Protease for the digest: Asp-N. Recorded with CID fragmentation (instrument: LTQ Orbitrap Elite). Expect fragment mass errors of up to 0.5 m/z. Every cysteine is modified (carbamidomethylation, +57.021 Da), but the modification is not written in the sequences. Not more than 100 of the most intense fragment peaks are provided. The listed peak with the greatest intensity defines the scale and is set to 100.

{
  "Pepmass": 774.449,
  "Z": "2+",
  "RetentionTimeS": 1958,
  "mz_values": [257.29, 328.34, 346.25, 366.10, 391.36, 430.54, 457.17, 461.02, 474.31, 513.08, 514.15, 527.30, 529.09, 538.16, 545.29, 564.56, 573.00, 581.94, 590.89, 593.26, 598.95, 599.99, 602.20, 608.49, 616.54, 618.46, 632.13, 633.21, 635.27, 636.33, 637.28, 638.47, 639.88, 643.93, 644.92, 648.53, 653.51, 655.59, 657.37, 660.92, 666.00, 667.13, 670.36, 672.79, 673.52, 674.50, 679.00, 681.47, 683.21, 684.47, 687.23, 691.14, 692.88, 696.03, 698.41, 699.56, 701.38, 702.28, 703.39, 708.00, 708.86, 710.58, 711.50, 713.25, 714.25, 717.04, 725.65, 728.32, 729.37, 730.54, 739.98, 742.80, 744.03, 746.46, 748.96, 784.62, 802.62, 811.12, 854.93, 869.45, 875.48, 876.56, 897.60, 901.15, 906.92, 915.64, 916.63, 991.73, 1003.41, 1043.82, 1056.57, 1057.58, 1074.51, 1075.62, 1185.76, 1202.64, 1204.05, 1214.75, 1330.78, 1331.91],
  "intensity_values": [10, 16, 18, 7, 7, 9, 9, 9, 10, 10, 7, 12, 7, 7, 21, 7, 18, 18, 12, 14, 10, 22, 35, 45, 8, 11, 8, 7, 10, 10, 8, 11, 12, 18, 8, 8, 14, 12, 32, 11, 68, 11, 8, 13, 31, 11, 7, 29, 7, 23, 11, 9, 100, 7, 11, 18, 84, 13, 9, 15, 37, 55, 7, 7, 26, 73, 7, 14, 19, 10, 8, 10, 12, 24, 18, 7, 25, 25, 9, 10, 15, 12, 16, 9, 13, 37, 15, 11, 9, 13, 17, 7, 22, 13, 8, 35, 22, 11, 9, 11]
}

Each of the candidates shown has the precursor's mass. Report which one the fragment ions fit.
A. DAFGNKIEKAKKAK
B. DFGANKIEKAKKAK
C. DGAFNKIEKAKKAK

Select A (DAFGNKIEKAKKAK). Matched b and y ions by option: 22 for A, 20 for B and 20 for C.

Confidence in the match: secure, 99%
Fragment assignments: 346.25 = y3; 391.36 = b4; 474.31 = y4; 545.29 = y5; 602.20 = b11^2; 666.00 = b12^2; 673.52 = y6; 674.50 = y6 iso1; 681.47 = y12^2; 701.38 = b13^2; 717.04 = y13^2; 728.32 = b7-18; 729.37 = b7-17; 730.54 = b7-17 iso1; 746.46 = b7; 784.62 = y7-18; 802.62 = y7; 875.48 = b8; 897.60 = y8-18; 915.64 = y8; 916.63 = y8 iso1; 1043.82 = y9; 1056.57 = b10-18; 1074.51 = b10; 1075.62 = b10 iso1; 1202.64 = b11; 1214.75 = y11; 1330.78 = b12